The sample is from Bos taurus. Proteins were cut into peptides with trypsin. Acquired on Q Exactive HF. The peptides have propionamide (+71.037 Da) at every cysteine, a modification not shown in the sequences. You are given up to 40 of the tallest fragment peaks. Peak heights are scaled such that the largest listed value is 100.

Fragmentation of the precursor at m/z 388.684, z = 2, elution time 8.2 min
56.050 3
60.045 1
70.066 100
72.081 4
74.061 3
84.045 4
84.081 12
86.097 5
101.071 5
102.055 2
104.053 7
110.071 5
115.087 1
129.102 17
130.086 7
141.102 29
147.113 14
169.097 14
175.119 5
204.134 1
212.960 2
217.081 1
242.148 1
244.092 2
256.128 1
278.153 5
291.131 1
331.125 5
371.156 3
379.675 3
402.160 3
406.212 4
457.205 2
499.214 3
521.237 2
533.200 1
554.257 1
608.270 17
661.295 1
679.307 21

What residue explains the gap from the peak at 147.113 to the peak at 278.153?
gap=131.040; residue=methionine (M); residue mass=131.040

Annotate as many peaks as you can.
147.113: y1 +K | 278.153: y2 +M | 406.212: y3 +Q | 521.237: y4 +D | 608.270: y5 +S | 679.307: y6 +A | 169.097: b2 +PA | 256.128: b3 +S | 371.156: b4 +D | 499.214: b5 +Q | 129.102: y1-H2O | 130.086: y1-NH3 | 661.295: y6-H2O | 141.102: a2 | 379.675: precursor-H2O++ | 244.092: internal DQ | 331.125: internal SDQ | 402.160: internal ASDQ | 60.045: S immonium | 70.066: P immonium | 84.045: Q-NH3 immonium | 84.081: K-NH3 immonium | 101.071: Q immonium | 104.053: M immonium

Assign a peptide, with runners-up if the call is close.
PASDQMK (secure)

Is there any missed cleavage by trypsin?
It has none.

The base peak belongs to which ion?
The peak at m/z 70.066 belongs to P immonium, i.e. the immonium ion of proline.

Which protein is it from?
Catalase (CAT, P00432), residues 7 to 13.

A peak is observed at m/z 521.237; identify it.
Identity of m/z 521.237: y4 - the last 4 residues (DQMK), charge 1+.